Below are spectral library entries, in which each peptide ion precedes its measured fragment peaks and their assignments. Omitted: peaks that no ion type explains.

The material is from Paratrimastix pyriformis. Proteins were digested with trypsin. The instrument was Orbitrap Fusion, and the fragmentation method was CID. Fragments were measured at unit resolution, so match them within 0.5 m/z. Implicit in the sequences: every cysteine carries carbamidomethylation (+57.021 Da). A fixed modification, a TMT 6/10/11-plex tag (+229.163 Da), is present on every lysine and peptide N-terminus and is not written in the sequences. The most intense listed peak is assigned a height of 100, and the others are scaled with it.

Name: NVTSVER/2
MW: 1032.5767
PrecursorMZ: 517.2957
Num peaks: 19
157.14 2 y1-H2O+
175.22 35 y1+
304.18 2 y2+
344.24 19 b1+
403.17 3 y3+
415.15 7 a2+
443.23 15 b2+
490.23 7 y4+
508.43 95 precursor-H2O++
544.29 15 b3+
591.14 18 y5+
613.30 17 b4-H2O+
631.29 29 b4+
632.18 3 b4+ iso1
690.25 20 y6+
712.24 14 b5-H2O+
730.38 37 b5+
731.26 2 b5+ iso1
859.55 100 b6+
Estimated probability: 99%

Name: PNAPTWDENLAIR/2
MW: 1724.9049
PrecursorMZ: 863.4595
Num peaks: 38
359.20 3 y3+
413.35 9 a2+
441.22 34 b2+
442.13 2 b2+ iso1
472.26 4 y4+
484.22 23 a3+
512.29 46 b3+
513.28 5 b3+ iso1
569.40 2 y5-NH3+
586.27 27 y5+
587.45 3 y5+ iso1
710.51 14 b5+
715.35 97 y6+
716.33 9 y6+ iso1
830.47 6 y7+
854.72 59 precursor-H2O++
896.53 11 b6+
994.52 3 b7-NH3+
1011.51 93 b7+
1012.66 11 b7+ iso1
1016.57 8 y8+
1112.57 3 a8+
1117.55 5 y9+
1140.56 24 b8+
1141.53 3 b8+ iso1
1197.57 4 y10-NH3+
1214.71 100 y10+
1215.72 11 y10+ iso1
1254.61 10 b9+
1255.62 2 b9+ iso1
1285.78 16 y11+
1367.72 10 b10+
1382.68 3 y12-NH3+
1399.88 8 y12+
1410.75 3 a11+
1438.80 17 b11+
1551.82 18 b12+
1552.74 5 b12+ iso1
Estimated probability: 99%